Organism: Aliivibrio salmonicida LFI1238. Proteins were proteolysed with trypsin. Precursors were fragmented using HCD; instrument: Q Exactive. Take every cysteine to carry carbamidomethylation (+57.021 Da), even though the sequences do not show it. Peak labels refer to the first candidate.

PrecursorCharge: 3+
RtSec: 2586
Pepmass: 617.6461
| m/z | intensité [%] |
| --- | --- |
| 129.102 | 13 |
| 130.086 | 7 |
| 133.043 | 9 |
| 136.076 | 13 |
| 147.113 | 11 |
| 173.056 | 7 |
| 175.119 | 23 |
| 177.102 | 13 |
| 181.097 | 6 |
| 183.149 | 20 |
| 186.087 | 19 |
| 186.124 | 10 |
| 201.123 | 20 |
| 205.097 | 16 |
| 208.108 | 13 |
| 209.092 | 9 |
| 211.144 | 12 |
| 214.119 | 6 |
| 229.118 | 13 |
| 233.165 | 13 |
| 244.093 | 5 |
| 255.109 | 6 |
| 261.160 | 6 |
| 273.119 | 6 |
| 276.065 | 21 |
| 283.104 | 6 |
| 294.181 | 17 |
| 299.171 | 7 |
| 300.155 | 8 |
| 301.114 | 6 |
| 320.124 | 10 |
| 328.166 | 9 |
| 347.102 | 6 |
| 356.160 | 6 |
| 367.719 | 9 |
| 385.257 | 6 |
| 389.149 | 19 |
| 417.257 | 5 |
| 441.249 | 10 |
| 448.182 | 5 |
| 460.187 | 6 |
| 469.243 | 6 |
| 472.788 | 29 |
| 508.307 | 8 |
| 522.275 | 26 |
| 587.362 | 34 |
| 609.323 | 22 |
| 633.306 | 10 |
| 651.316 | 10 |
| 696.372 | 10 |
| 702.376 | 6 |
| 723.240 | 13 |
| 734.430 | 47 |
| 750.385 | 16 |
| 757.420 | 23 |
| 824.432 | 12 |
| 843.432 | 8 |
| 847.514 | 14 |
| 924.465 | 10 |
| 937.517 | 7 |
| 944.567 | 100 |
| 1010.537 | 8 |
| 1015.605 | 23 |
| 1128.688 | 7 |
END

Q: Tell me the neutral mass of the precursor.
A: The value is 1849.916 Da, the product of (m/z − 1.00728) and 3.

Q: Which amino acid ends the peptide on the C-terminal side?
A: That is arginine (R).

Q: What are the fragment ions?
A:
175.119	y1 +R
417.257	y3 +NK
587.362	y5 +GL
294.181	y5++
734.430	y6 +F
367.719	y6++
847.514	y7 +L
944.567	y8 +P
472.788	y8++
1015.605	y9 +A
508.307	y9++
1128.688	y10 +L
702.376	y12++ +CD
205.097	b2 +FG
320.124	b3 +D
448.182	b5 +GA
723.240	b7 +CD
843.432	y16-H2O++
177.102	a2
173.056	internal GD
183.149	internal PL-CO
201.123	internal DL-CO
211.144	internal PL
229.118	internal DL
233.165	internal LF-CO
244.093	internal DGA
261.160	internal LF
276.065	internal CD
300.155	internal DLA
301.114	internal GDGA
347.102	internal ACD
389.149	internal CDL
460.187	internal ACDL
133.043	immonium C(cam)

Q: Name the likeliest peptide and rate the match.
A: {"FGDGACDLAPLFGLNKR": "confident"}
Looks chimeric with: QPFLVEPMFK/2 at m/z 618.33, with y1 147.113, y4 522.275, y5 651.316, y6 750.385, y8 1010.537